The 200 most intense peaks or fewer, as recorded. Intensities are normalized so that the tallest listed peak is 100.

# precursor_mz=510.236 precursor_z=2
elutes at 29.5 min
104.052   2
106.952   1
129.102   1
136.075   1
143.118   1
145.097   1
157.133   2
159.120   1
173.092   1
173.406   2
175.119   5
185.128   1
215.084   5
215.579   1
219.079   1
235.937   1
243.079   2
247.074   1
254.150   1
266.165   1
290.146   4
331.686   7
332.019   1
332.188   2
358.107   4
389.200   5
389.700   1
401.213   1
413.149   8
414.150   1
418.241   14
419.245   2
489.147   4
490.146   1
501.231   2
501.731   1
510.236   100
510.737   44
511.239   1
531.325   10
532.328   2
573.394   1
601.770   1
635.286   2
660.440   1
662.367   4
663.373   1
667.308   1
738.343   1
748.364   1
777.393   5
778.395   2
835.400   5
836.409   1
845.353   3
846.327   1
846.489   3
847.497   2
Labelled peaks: y1 +R = 175.119; y2 +D = 290.146; y3 +K = 418.241; y4 +I = 531.325; y4^2 = 266.165; y5 +M = 662.367; y5^2 = 331.686; y6 +D = 777.393; y6^2 = 389.200; b2 +C[Pyro-carbamidomethyl]V = 243.079; b3 +D = 358.107; b4 +M = 489.147; b7 +IKD = 845.353; y3-NH3 = 401.213; a2 = 215.084; prec-H2O^2 = 501.231; prec^2 = 510.236; int. DM-CO = 219.079; int. DM = 247.074; Imm-M = 104.052; y5^2 isotope = 332.188; y6^2 isotope = 389.700; y3 isotope = 419.245; b4 isotope = 490.146; prec-H2O^2 isotope = 501.731; prec^2 isotope = 510.737; prec^2 2nd isotope = 511.239; y4 isotope = 532.328; y5 isotope = 663.373; y6 isotope = 778.395
Call: C[Pyro-carbamidomethyl]VDMIKDR
Assignment confidence: 0.75
Close rivals: anything else, probability 0.25
Precursor neutral mass: 1018.457 Da

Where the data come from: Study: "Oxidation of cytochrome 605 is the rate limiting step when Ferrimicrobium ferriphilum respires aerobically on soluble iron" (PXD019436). Taxonomy: Ferrimicrobium acidiphilum DSM 19497. Recorded for this sample: strain: DSM 19497; material: cells. Proteins were cut into peptides with trypsin. The peptide ions were fragmented by HCD; the mass spectrometer was Orbitrap Fusion.